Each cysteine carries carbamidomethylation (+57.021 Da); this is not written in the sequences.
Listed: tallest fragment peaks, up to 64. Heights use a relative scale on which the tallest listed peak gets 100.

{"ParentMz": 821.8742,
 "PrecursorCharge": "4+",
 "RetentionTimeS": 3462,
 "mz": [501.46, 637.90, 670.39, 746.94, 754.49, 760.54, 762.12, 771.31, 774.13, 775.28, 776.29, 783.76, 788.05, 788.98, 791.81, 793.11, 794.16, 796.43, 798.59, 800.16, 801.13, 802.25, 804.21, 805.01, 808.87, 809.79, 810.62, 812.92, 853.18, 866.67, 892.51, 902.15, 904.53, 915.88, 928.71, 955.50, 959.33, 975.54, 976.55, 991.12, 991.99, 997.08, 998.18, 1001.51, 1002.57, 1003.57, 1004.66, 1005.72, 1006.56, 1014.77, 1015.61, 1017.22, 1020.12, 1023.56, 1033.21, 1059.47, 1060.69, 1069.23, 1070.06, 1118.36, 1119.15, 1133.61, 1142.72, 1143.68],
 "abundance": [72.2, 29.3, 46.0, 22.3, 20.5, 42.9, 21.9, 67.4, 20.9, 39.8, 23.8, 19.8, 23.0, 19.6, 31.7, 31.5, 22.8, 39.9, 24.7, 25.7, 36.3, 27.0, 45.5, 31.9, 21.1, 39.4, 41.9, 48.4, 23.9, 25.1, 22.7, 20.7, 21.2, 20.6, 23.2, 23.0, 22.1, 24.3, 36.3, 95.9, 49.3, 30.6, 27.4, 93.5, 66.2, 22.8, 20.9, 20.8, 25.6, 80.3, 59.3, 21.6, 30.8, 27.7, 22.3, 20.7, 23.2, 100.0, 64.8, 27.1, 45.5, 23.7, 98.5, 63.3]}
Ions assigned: 670.39 is y7, 904.53 is y9 +SF, 1001.51 is y10 +P, 637.90 is b12(2+), 853.18 is b16(2+), 1069.23 is b20(2+), 1142.72 is b21(2+) +F, 1133.61 is b21-H2O(2+), 809.79 is b15(2+) or y23(3+), 1002.57 is y10 isotope
Hits:
1) DAPWTSNSSEKAPDMSSSEEFPSFGAQVAPK (0.90)
PTMs: none; Calculated monoisotopic mass: 3283.4616 Da; Precursor mass error: +1.9 ppm; Intensity explained: 23%; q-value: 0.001; Neutral mass: 3283.468 Da; Order not fixed by the main ion series: D1-A12, P13-S16, S17-E20, S23-F24, G25-K31

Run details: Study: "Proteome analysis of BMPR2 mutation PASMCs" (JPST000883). Species sampled: Mus musculus. Experimental condition: material: pulmonary artery smooth muscle cells; treatment: hypoxia. Digestion protease: trypsin. Which instrument? Orbitrap Fusion ETD. MS2 resolution: low (0.5 m/z tolerance).